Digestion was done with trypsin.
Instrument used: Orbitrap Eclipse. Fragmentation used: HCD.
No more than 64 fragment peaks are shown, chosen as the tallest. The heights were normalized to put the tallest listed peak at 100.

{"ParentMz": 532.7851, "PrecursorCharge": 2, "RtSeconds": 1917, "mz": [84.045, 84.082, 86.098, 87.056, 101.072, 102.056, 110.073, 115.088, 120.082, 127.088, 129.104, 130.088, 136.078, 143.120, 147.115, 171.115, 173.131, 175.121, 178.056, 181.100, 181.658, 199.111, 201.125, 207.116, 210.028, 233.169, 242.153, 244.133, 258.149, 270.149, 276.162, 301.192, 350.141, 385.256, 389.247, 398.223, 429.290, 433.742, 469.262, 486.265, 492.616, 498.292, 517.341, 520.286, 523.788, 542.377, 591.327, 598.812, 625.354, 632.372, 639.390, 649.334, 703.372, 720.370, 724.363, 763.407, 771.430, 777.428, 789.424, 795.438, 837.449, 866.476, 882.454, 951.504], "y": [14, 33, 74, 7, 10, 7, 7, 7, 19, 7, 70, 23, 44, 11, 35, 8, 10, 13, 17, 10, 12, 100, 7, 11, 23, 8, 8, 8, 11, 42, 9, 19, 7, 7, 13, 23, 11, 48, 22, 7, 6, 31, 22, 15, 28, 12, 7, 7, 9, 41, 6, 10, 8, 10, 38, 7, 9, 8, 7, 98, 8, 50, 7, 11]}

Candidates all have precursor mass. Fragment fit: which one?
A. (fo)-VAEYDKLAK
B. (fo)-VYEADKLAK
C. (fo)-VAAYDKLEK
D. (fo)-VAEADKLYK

C fits best.

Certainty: 90%
Interpreted peaks: immonium E-H2O 84.045, immonium K-NH3 84.082, immonium L/I 86.098, immonium E 102.056, y1-H2O 129.104, y1-NH3 130.088, immonium Y 136.078, y1 147.115, a2 171.115, b2-H2O 181.100, b2 199.111, a3 242.153, DK internal 244.133, y2-H2O 258.149, b3 270.149, y2 276.162, AYD internal 350.141, y3 389.247, y6(2+) 398.223, y7(2+) 433.742, y8(2+) 469.262, DKLE internal 486.265, y4 517.341, YDKL internal 520.286, parent-H2O(2+) 523.788, y5 632.372, y6-H2O 777.428, b7 789.424, y6 795.438, y7 866.476